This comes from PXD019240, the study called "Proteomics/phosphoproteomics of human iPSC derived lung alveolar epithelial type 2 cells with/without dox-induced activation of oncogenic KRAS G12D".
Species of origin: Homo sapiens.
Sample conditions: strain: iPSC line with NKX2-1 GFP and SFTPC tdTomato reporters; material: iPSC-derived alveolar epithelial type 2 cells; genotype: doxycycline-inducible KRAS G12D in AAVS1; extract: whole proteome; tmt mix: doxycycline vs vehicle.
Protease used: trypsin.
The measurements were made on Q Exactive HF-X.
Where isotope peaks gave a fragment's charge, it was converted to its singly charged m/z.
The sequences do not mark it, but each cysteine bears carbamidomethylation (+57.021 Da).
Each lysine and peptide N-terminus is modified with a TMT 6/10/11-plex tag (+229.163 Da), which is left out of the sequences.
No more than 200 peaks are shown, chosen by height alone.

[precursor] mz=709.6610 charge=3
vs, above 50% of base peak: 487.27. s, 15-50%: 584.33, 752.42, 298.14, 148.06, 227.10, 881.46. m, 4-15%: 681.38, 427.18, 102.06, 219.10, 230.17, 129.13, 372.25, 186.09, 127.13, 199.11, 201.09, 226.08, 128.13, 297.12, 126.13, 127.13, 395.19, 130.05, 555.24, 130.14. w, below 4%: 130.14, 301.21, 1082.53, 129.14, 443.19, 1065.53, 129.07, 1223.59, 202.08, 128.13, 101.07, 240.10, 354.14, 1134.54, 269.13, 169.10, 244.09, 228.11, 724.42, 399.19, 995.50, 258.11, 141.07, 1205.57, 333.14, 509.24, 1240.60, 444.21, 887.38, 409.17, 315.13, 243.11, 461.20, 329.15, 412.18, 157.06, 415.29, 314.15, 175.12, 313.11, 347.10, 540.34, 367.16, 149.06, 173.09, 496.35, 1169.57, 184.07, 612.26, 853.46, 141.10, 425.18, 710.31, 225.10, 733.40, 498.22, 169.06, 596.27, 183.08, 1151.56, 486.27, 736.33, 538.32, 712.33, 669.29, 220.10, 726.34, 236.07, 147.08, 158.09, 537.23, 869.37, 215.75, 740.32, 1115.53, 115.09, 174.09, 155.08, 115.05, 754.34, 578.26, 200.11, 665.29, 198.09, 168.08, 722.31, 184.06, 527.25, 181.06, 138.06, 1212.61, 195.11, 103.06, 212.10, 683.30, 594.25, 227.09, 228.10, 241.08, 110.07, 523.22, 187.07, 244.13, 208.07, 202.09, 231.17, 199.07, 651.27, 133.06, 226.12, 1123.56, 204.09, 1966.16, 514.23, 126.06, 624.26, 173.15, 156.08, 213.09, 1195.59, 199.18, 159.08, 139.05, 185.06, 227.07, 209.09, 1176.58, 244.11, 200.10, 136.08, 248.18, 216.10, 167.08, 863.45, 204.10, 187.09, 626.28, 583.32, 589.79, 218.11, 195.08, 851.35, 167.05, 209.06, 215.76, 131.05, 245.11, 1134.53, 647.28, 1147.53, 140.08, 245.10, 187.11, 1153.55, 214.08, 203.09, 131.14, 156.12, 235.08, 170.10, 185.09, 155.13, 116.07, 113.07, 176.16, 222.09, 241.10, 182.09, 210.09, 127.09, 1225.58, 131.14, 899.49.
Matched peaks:
m/z 148.06: y1
m/z 219.10: y2
m/z 333.14: y4
m/z 461.20: y5
m/z 887.38: y9
m/z 301.21: b1
m/z 372.25: b2
m/z 487.27: b3
m/z 584.33: b4
m/z 681.38: b5
m/z 752.42: b6
m/z 881.46: b7
m/z 995.50: b8
m/z 1082.53: b9
m/z 1169.57: b10
m/z 1240.60: b11
m/z 130.05: y1-18
m/z 201.09: y2-18
m/z 258.11: y3-18
m/z 315.13: y4-18
m/z 443.19: y5-18
m/z 869.37: y9-18
m/z 863.45: b7-18
m/z 1151.56: b10-18
m/z 1223.59: b11-17
m/z 724.42: a6
m/z 853.46: a7
m/z 1212.61: a11
m/z 115.05: internal GG
m/z 129.07: internal GA
m/z 141.07: internal SA-18
m/z 141.10: internal PA-28
m/z 158.09: internal QG-28
m/z 159.08: internal SA
m/z 169.10: internal PA
m/z 174.09: internal NS-28
m/z 184.07: internal NS-18
m/z 185.09: internal DP-28
m/z 186.09: internal QG
m/z 187.07: internal AD
m/z 195.11: internal PP
m/z 199.11: internal PE-28
m/z 202.08: internal NS
m/z 209.09: internal PE-18
m/z 213.09: internal DP
m/z 216.10: internal EN-28
m/z 226.08: internal EN-18
m/z 227.10: internal PE
m/z 243.11: internal QGG
m/z 244.09: internal EN
m/z 298.14: internal PAE
m/z 314.15: internal QGGA
m/z 329.15: internal AEQ
m/z 395.19: internal PPAE
m/z 412.18: internal PAEN
m/z 427.18: internal PEAE
m/z 509.24: internal PPAEN
m/z 555.24: internal PEAEQ
m/z 596.27: internal PPAENS
m/z 612.26: internal PEAEQG
m/z 101.07: imm Q
m/z 102.06: imm E
m/z 230.17: cleaved tag
m/z 126.13: tag reporter
m/z 127.13: tag reporter
m/z 127.13: tag reporter
m/z 128.13: tag reporter
m/z 128.13: tag reporter
m/z 129.13: tag reporter
m/z 129.14: tag reporter
m/z 130.14: tag reporter
m/z 130.14: tag reporter
m/z 131.14: tag reporter
m/z 131.14: tag reporter
m/z 103.06: imm E+i
m/z 131.05: y1-18+i
m/z 149.06: y1+i
m/z 170.10: internal PA+i
m/z 187.09: internal QG+i
m/z 200.11: internal PE-28+i
m/z 202.09: y2-18+i
m/z 203.09: internal NS+i
m/z 220.10: y2+i
m/z 227.09: internal EN-18+i
m/z 228.11: internal PE+i
m/z 231.17: cleaved tag+i
m/z 244.11: internal QGG+i
m/z 245.10: internal EN+i
Possible peptides:
#1 AADPPAENSSAPEAEQGGAE (99%)
Molecular formula: C84[13C]4H136N23[15N]O37
Calculated mass: 2125.9603 Da
Precursor error: +0.4 ppm
Bond coverage: 15 of 19
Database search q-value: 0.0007
Source protein: Y-box-binding protein 1 (YBX1, P67809)
Taxon: Homo sapiens
Neutral mass: 2125.961 Da